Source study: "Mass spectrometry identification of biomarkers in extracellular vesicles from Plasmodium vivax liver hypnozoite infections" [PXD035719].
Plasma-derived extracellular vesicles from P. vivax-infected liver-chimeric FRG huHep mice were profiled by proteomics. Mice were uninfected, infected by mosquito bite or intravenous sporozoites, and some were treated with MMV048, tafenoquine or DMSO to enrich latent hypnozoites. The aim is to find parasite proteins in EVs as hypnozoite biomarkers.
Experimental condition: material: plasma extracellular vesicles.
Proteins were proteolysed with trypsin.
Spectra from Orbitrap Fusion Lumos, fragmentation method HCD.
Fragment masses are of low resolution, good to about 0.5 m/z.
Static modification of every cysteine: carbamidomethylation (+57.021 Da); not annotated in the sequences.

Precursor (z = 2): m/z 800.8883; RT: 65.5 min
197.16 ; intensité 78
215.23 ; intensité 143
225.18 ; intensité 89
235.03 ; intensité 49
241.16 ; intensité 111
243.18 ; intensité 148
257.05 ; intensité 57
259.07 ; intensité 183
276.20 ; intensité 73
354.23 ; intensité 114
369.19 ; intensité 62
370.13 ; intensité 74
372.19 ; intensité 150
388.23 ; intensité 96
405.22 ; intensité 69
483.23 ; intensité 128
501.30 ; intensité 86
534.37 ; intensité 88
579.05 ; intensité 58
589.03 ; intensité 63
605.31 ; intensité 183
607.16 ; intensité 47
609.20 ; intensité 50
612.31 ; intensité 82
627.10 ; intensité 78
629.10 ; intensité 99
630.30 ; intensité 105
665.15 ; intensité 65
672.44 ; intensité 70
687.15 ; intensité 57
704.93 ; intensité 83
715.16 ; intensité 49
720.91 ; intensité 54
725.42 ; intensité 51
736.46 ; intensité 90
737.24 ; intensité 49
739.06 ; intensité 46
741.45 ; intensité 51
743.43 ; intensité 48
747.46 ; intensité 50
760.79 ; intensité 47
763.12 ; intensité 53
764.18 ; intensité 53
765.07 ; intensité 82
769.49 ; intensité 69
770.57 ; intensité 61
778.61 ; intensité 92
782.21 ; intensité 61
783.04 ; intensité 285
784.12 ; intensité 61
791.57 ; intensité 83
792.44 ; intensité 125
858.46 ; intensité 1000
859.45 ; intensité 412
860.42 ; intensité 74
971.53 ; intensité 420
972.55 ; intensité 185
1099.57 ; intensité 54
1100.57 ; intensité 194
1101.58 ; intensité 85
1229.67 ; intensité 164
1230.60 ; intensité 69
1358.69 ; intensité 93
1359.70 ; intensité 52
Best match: ELEEQ[+0.9840]LGPVAEETR (prob. 98%)
PTMs: deamidation on Q5
Share of listed intensity explained: 61%
Neutral mass: 1599.762 Da
Order not fixed by the main ion series: G7-V9, T13-R14
Matched peaks: 215.23 a2; 225.18 b2-18; 243.18 b2; 276.20 y2; 354.23 b3-18; 372.19 b3; 388.23 y3-17; 405.22 y3; 483.23 b4-18; 501.30 b4; 534.37 y4; 605.31 y5; 612.31 b5-18; 630.30 b5; 725.42 b6-18; 736.46 y13(2+); 743.43 b6; 858.46 y8; 859.45 y8 isotope; 971.53 y9; 972.55 y9 isotope; 1100.57 y10; 1101.58 y10 isotope; 1229.67 y11; 1230.60 y11 isotope; 1358.69 y12; 1359.70 y12 isotope